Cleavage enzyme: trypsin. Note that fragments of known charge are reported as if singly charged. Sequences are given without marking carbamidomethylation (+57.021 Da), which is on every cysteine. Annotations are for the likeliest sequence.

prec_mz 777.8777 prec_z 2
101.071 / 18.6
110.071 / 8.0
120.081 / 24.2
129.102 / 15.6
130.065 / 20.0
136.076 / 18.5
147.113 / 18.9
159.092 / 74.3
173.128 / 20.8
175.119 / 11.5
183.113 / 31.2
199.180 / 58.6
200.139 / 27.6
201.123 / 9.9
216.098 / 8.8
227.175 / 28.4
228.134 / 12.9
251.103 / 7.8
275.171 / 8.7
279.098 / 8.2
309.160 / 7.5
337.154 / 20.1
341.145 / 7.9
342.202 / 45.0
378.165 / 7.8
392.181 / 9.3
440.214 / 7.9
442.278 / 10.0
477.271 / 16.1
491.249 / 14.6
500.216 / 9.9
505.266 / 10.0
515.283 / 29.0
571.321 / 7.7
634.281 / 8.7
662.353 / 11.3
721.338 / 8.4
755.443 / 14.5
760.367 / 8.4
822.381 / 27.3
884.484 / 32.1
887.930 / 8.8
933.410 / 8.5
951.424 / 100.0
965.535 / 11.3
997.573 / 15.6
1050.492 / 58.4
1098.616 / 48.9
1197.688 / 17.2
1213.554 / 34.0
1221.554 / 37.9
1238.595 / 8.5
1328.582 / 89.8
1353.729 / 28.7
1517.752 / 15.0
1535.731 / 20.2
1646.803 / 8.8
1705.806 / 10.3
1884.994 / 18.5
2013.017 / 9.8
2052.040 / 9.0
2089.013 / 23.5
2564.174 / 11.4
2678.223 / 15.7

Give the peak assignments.
147.113 = y1, 515.283 = y5, 662.353 = y6, 822.381 = y7, 951.424 = y8, 1050.492 = y9, 1213.554 = y10, 1328.582 = y11, 721.338 = y12²⁺, 227.175 = b2, 342.202 = b3, 505.266 = b4, 129.102 = y1-H2O, 933.410 = y8-H2O, 199.180 = a2, 477.271 = a4, 251.103 = int DY-CO, 279.098 = int DY, 378.165 = int DYV, 392.181 = int LDY, 491.249 = int LDYV, 120.081 = imm(F), 136.076 = imm(Y)

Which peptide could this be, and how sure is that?
LLDYVECFPDGVK
Confidence in the match: very high, 99%